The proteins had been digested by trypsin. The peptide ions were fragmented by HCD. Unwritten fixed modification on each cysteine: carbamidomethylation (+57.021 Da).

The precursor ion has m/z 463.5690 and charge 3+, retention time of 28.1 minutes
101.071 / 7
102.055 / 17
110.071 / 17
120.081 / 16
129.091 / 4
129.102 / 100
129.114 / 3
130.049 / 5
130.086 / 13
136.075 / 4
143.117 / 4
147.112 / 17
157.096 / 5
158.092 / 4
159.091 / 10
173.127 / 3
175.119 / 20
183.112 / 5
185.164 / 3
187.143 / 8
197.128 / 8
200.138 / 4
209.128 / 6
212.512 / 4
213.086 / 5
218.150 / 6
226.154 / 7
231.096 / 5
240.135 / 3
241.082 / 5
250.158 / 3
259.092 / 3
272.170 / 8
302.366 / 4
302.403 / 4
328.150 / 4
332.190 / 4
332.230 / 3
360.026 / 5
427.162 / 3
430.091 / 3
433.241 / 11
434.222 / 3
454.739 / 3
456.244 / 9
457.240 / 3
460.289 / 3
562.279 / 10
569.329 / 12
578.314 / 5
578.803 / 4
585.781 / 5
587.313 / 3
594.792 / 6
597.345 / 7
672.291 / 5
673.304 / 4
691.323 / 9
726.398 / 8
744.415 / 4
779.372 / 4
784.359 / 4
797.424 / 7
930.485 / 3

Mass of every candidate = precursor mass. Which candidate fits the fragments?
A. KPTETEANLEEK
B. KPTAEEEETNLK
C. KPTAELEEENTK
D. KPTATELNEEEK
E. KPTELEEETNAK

Option E, KPTELEEETNAK.

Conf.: 99%
Fragment assignments:
129.102 y1-18
102.055 immonium E
147.112 y1
130.086 y1-17
569.329 b5
433.241 y4
562.279 y5
456.244 b4
691.323 y6
226.154 b2
209.128 b2-17
218.150 y2
200.138 y2-18
328.150 internal PTE
332.190 y3
457.240 b4 iso1